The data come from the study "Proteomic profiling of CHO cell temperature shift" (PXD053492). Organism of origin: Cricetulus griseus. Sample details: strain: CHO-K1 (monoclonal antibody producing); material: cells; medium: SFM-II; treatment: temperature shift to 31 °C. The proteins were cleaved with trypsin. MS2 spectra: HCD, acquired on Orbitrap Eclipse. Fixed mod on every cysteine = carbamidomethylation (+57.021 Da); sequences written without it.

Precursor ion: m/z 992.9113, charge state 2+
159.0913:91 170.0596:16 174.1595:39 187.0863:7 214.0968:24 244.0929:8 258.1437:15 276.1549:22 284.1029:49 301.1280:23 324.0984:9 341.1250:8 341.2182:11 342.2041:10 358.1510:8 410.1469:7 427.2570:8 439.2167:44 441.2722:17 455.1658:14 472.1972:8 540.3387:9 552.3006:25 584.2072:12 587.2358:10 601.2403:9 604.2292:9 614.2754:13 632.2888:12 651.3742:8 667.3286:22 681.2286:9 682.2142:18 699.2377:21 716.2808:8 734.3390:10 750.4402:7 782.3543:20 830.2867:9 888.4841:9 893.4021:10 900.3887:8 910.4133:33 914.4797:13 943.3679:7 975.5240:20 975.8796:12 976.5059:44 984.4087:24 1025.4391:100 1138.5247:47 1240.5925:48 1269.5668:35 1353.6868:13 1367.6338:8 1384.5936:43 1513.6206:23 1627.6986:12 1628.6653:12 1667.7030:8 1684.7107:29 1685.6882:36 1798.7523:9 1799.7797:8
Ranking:
1) WNGNEDMIDQDDLYEK (prob. 99%)
Modified residues: none; Chemical formula: C84H121N21O33S; Share of listed intensity explained: 59%; Bonds covered: 14 of 15; Precursor neutral mass: 1983.808 Da
Marked peaks:
276.1549 → y2
439.2167 → y3
552.3006 → y4
667.3286 → y5
782.3543 → y6
910.4133 → y7
1025.4391 → y8
1138.5247 → y9
1269.5668 → y10
1384.5936 → y11
1513.6206 → y12
1684.7107 → y14
1798.7523 → y15
301.1280 → b2
358.1510 → b3
472.1972 → b4
601.2403 → b5
258.1437 → y2-H2O
284.1029 → b2-NH3
341.1250 → b3-NH3
455.1658 → b4-NH3
584.2072 → b5-NH3
699.2377 → b6-NH3
830.2867 → b7-NH3
943.3679 → b8-NH3
984.4087 → parent-NH3++
244.0929 → int NE
159.0913 → imm(W)